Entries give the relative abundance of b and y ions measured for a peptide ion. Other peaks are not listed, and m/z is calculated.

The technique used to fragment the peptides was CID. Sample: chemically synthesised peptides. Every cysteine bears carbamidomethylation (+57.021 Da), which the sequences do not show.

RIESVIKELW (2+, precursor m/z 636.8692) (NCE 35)
205.097;150 [y1]
270.192;10 [b2]
318.181;130 [y2]
399.235;130 [b3]
413.761;40 [b7^2]
447.224;20 [y3]
478.282;300 [b8^2]
486.267;40 [b4]
534.824;999 [b9^2]
558.819;30 [y9^2]
575.319;130 [y4]
585.336;260 [b5]
688.403;60 [y5]
698.420;899 [b6]
826.515;400 [b7]
874.503;30 [y7]
955.557;260 [b8]
1068.641;110 [b9]
1116.630;10 [y9]

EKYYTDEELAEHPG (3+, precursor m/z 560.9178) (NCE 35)
173.092;40 [y2]
255.619;40 [y5^2]
258.145;10 [b2]
292.639;30 [b4^2]
310.151;120 [y3]
312.161;180 [y6^2]
343.163;20 [b5^2]
376.682;50 [y7^2]
400.677;10 [b6^2]
421.208;50 [b3]
439.194;490 [y4]
441.204;60 [y8^2]
465.198;30 [b7^2]
498.717;30 [y9^2]
510.231;999 [y5]
529.719;120 [b8^2]
549.241;40 [y10^2]
584.271;30 [b4]
586.261;300 [b9^2]
621.780;330 [b10^2]
623.315;400 [y6]
630.773;20 [y11^2]
685.319;20 [b5]
686.301;190 [b11^2]
712.304;60 [y12^2]
752.357;100 [y7]
754.831;480 [b12^2]
776.352;10 [y13^2]
800.346;30 [b6]
881.400;20 [y8]
929.389;40 [b7]
1058.431;90 [b8]

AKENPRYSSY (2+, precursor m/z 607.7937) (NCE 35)
182.081;40 [y1]
200.139;80 [b2]
269.113;40 [y2]
329.182;100 [b3]
338.158;10 [y5^2]
356.145;20 [y3]
386.685;60 [y6^2]
443.225;70 [b4]
473.741;30 [b8^2]
508.228;609 [y8^2]
517.257;999 [b9^2]
519.209;180 [y4]
540.278;10 [b5]
572.275;260 [y9^2]
675.310;30 [y5]
696.379;40 [b6]
772.362;380 [y6]
859.442;30 [b7]
886.405;320 [y7]
946.474;40 [b8]
1015.448;480 [y8]
1033.506;10 [b9]

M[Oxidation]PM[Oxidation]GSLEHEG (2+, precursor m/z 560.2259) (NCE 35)
205.082;182 [y2]
245.095;545 [b2]
342.141;818 [y3]
392.131;363 [b3]
438.182;818 [y8^2]
449.152;272 [b4]
458.189;908 [b8^2]
471.183;363 [y4]
486.708;272 [y9^2]
522.710;999 [b9^2]
536.184;272 [b5]
584.267;545 [y5]
671.299;272 [y6]
728.321;636 [y7]
778.311;272 [b7]
875.356;726 [y8]
915.370;182 [b8]
972.409;363 [y9]

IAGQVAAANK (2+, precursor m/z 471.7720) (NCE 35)
147.113;10 [y1]
185.128;280 [b2]
242.150;40 [b3]
261.156;100 [y2]
332.193;120 [y3]
351.201;10 [y7^2]
370.208;180 [b4]
379.711;60 [y8^2]
403.230;190 [y4]
415.230;50 [y9^2]
540.314;100 [b6]
573.336;390 [y6]
611.351;70 [b7]
682.388;60 [b8]
701.394;70 [y7]
758.416;999 [y8]
796.431;30 [b9]
829.453;240 [y9]

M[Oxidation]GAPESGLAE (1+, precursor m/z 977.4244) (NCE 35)
476.235;40 [y5]
502.197;50 [b5]
589.229;40 [b6]
646.250;40 [b7]
702.330;999 [y7]
759.334;330 [b8]
773.368;90 [y8]
830.371;619 [b9]

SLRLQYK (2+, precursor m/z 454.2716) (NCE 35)
147.113;214 [y1]
201.123;48 [b2]
276.163;36 [y4^2]
299.687;24 [b5^2]
310.176;380 [y2]
354.214;48 [y5^2]
357.224;178 [b3]
381.219;71 [b6^2]
410.756;71 [y6^2]
438.235;95 [y3]
470.309;83 [b4]
551.319;119 [y4]
598.367;951 [b5]
707.420;131 [y5]
761.430;999 [b6]

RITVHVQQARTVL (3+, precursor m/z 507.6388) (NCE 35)
231.170;10 [y2]
304.187;907 [b5^2]
353.722;296 [b6^2]
371.240;31 [b3]
408.240;51 [y7^2]
417.751;448 [b7^2]
457.775;92 [y8^2]
470.309;999 [b4]
481.780;133 [b8^2]
488.319;214 [y4]
517.299;51 [b9^2]
526.304;82 [y9^2]
559.356;275 [y5]
595.349;61 [b10^2]
607.367;917 [b5]
626.362;31 [y11^2]
645.873;163 [b11^2]
682.904;51 [y12^2]
687.415;663 [y6]
695.407;357 [b12^2]
706.436;204 [b6]
815.473;601 [y7]
834.494;20 [b7]
914.542;173 [y8]
1051.601;10 [y9]